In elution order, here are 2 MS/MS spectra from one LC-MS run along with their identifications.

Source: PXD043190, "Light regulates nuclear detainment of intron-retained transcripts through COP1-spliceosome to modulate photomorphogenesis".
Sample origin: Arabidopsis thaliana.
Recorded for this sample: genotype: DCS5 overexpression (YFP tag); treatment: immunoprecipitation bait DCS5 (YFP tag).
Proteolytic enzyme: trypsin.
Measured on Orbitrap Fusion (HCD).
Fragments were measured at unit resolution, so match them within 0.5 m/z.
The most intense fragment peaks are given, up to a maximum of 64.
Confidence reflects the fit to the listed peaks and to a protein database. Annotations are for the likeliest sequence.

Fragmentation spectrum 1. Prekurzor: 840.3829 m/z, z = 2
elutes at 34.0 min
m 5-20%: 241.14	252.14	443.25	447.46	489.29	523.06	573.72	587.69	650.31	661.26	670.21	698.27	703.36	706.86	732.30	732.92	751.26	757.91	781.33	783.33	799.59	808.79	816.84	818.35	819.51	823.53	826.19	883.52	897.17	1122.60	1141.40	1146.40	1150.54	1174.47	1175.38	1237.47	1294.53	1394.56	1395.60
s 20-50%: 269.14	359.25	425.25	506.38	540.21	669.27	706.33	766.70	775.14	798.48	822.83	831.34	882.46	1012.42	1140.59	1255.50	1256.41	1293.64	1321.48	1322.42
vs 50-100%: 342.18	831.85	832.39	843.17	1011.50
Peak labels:
a2 241.14
b2-NH3 252.14
b2 269.14
y3-NH3 342.18
y3 359.25
b3 425.25
y4-NH3 489.29
y4 or y8++ 506.38
b4 540.21
b10++ 661.26
b5 or y5 669.27
y11++ 706.33
y12++ 775.14
b6-NH3 781.33
y6 783.33
b6 798.48
b6 isotope 799.59
prec-H2O++ 831.34
y7 882.46
y7 isotope 883.52
y8 1011.50
y8 isotope 1012.42
y9-H2O 1122.60
y9 1140.59
y9 isotope 1141.40
b9 1174.47
b9 isotope 1175.38
y10 1255.50
y10 isotope 1256.41
a10 1293.64
b10 1321.48
b10 isotope 1322.42
Interpretation: MHRDEEVNYFPSR
Probability: 99%
Other candidates: -
Modifications: none
Bonds covered: 9 of 12
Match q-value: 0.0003

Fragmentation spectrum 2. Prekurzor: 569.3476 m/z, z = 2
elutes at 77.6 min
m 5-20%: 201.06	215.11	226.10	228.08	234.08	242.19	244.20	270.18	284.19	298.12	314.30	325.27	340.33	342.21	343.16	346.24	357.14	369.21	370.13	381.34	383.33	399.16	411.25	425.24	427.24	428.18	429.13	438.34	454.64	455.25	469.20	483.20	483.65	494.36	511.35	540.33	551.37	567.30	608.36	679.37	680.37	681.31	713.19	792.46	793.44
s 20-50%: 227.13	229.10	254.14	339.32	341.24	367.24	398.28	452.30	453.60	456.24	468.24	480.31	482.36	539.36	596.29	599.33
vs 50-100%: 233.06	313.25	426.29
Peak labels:
y2-H2O 215.11
y2 233.06
b3 313.25
y3 346.24
a4 398.28
b4 426.29
b5 539.36
b6 596.29
y6 599.33
b8 792.46
Interpretation: IAQIIGPVLDV
Probability: 98%
Other candidates: -
Modifications: none
Bonds covered: 6 of 10
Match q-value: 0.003
Organism: Arabidopsis thaliana